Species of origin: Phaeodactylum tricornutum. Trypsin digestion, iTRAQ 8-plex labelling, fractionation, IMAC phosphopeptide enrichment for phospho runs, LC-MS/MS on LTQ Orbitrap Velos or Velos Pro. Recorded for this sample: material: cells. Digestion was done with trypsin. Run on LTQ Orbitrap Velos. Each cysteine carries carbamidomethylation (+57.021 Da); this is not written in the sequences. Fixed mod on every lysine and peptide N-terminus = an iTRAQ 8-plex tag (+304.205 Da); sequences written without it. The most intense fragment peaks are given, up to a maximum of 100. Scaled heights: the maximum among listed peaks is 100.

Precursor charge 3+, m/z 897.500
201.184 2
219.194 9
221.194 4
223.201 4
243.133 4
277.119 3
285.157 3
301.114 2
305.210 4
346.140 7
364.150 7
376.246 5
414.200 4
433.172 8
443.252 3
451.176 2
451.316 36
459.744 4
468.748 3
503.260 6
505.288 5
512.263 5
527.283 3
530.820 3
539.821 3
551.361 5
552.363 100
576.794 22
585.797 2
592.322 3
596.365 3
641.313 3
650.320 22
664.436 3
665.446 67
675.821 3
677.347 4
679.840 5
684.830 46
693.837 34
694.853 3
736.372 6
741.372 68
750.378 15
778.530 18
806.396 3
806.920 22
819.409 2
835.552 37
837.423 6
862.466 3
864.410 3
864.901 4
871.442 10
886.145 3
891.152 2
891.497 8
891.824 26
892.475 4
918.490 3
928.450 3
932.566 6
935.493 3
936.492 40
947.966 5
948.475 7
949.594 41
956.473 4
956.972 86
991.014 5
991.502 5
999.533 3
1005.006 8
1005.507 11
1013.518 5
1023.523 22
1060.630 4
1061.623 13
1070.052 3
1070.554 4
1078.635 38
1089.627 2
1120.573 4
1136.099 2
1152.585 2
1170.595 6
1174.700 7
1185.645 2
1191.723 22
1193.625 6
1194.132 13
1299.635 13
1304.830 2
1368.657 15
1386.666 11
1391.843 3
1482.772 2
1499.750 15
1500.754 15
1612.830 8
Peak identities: 451.32 = y1; 552.36 = y2; 665.45 = y3; 778.53 = y4; 835.55 = y5; 949.59 = y6; 1078.64 = y7; 539.82 = y7(2+); 1191.72 = y8; 596.37 = y8(2+); 1391.84 = y10; 376.25 = b1; 505.29 = b2; 592.32 = b3; 736.37 = b5; 837.42 = b6; 936.49 = b7; 1023.52 = b8; 1170.60 = b9; 1299.64 = b10; 1386.67 = b11; 1499.75 = b12; 1612.83 = b13; 932.57 = y6-NH3; 1060.63 = y7-H2O; 1061.62 = y7-NH3; 530.82 = y7-H2O(2+); 1174.70 = y8-NH3; 819.41 = b6-H2O; 918.49 = b7-H2O; 1005.51 = b8-H2O; 1152.59 = b9-H2O; 1368.66 = b11-H2O; 891.50 = parent-H2O(3+); 891.82 = parent-NH3(3+); 243.13 = internal-LE; 277.12 = internal-FE; 285.16 = internal-NGL; 301.11 = internal-ENG; 346.14 = internal-SFE-H2O; 364.15 = internal-SFE; 414.20 = internal-LENG; 305.21 = intact tag; 1500.75 = b12 13C
ID: AQ(deam)SGSTVSFESLLENGLITK - 99%
Share of listed intensity explained: 56% | Bonds covered: 18 of 19 | Source protein: Large ribosomal subunit protein uL15/eL18 domain-containing protein (PTTT1_LOCUS48190, A0A8J9X6P0) | Location: 91-110 | Neutral mass: 2689.478 Da | Residues the ladder does not order: G4-S5